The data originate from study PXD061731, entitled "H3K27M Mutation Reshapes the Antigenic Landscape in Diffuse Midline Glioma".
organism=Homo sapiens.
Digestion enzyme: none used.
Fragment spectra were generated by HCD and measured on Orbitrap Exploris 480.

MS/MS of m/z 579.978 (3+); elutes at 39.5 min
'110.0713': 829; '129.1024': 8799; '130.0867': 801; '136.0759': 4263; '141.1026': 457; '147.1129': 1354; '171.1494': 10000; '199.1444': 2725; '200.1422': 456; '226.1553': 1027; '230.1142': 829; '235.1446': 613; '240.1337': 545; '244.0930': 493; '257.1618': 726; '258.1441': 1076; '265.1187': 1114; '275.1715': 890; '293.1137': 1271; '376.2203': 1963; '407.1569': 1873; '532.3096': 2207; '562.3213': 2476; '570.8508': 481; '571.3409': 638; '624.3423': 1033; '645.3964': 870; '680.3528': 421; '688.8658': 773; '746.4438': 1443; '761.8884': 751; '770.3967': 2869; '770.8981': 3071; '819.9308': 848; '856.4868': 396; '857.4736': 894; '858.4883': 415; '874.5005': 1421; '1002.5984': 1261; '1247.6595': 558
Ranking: {"VVYENMKQTLGVTQK": "99%"}
Modifications: none | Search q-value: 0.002 | Protein's organism: Homo sapiens | Neutral mass: 1736.912 Da
Assigned peaks:
129.1024	y1-H2O
130.0867	y1-NH3
136.0759	immonium Y
147.1129	y1
171.1494	a2
199.1444	b2
230.1142	int(QT)
244.0930	int(EN)
257.1618	y2-H2O
258.1441	y2-NH3
265.1187	int(YE-CO)
275.1715	y2
293.1137	int(YE)
376.2203	y3
407.1569	int(YEN)
532.3096	y5
624.3423	y11^2
645.3964	y6
680.3528	y12-NH3^2
688.8658	y12^2
746.4438	y7
761.8884	y13-NH3^2
770.3967	y13^2
770.8981	y13^2 13C
819.9308	y14^2
856.4868	y8-H2O
857.4736	y8-NH3
874.5005	y8
1002.5984	y9